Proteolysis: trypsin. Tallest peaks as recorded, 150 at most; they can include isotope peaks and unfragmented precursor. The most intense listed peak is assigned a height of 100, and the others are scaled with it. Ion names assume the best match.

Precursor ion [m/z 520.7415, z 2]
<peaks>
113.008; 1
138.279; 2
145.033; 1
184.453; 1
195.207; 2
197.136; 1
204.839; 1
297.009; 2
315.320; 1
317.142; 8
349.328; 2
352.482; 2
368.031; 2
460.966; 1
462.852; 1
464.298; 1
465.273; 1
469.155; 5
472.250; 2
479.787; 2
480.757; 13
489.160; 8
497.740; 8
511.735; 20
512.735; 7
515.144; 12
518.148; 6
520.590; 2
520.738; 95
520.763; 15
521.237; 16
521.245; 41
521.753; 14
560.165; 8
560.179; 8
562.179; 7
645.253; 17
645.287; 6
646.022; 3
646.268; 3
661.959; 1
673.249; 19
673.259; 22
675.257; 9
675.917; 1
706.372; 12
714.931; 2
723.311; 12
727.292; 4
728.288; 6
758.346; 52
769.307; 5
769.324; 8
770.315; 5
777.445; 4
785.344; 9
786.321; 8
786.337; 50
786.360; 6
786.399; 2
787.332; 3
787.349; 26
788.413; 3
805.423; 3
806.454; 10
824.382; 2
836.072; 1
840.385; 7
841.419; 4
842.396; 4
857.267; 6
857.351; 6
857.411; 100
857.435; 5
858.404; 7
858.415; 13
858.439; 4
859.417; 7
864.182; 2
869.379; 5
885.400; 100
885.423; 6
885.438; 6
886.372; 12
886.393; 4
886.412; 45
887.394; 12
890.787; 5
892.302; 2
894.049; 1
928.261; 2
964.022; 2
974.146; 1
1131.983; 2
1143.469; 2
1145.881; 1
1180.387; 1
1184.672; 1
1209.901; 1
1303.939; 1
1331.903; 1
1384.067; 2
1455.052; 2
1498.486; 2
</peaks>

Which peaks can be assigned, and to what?
precursor-H2O(2+) = 511.74 | precursor(2+) = 520.74 | precursor(2+) iso1 = 521.24 | precursor(2+) iso1 = 521.25 | b3 = 560.17 | a4 = 645.25 | b4 = 673.25 | b5-NH3 = 769.31 | b5-NH3 iso1 = 770.32 | b5 = 786.34 | a6 = 857.41 | a6 iso1 = 858.42 | a6 iso2 = 859.42 | b6 = 885.40

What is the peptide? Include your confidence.
RC[Carbamidomethyl]Y[Phospho]LLVH
Posterior probability: 95%
Runners-up: none in contention

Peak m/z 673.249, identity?
The peak at m/z 673.249 belongs to b4, i.e. the first 4 residues (RCYL), charge 1+.

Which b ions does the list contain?
b3, b4, b5 and b6.

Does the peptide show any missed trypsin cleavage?
Missed cleavage count: 1; located after R1.

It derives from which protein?
RNA cytosine C(5)-methyltransferase NSUN2 (NSUN2, Q08J23), residues 220 to 226.